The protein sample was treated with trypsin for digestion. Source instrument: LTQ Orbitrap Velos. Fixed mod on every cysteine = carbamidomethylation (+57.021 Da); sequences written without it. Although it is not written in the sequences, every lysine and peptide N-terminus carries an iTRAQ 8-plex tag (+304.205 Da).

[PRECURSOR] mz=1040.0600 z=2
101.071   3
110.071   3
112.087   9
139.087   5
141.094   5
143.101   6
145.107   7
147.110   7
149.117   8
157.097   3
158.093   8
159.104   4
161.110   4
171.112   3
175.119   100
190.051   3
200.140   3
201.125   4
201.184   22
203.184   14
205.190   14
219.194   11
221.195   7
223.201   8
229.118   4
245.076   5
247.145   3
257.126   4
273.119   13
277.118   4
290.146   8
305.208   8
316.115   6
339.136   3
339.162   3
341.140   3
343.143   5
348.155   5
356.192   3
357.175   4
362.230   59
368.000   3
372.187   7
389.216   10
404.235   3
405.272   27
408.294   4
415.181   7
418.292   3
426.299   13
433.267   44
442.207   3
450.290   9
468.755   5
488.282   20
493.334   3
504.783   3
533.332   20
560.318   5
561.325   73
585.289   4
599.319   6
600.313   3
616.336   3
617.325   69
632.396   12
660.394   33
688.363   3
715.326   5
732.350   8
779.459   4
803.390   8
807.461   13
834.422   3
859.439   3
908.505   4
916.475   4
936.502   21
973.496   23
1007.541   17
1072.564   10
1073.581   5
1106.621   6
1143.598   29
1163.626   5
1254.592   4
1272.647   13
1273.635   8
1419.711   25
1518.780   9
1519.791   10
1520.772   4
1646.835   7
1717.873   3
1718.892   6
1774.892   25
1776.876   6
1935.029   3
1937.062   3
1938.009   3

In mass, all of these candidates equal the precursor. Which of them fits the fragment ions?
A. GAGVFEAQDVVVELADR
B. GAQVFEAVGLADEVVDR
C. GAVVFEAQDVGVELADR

The peptide is GAQVFEAVGLADEVVDR (B). b and y ion matches: 9 for A, 26 for B and 9 for C.

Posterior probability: 0.99
Fragment matches: 101.07 [immonium Q], 112.09 [immonium R-NH3], 157.10 [VG internal], 158.09 [y1-NH3], 171.11 [AV internal], 175.12 [y1], 201.13 [EV-CO internal], 229.12 [EV internal], 245.08 [DE internal], 247.15 [VF internal], 273.12 [y2-NH3], 277.12 [FE internal], 290.15 [y2], 316.12 [ADE internal], 348.16 [FEA internal], 357.18 [EAVG internal], 362.23 [b1], 372.19 [y3-NH3], 389.22 [y3], 405.27 [a2], 415.18 [ADEV internal], 433.27 [b2], 488.28 [y4], 533.33 [a3], 561.33 [b3], 599.32 [y5-H2O], 617.33 [y5], 660.39 [b4], 715.33 [y6-NH3], 732.35 [y6], 803.39 [y7], 807.46 [b5], 859.44 [y16++], 916.48 [y8], 936.50 [b6], 973.50 [y9], 1007.54 [b7], 1072.56 [y10], 1106.62 [b8], 1143.60 [y11], 1163.63 [b9], 1272.65 [y12], 1419.71 [y13], 1518.78 [y14], 1519.79 [y14 13C], 1646.84 [y15], 1717.87 [y16]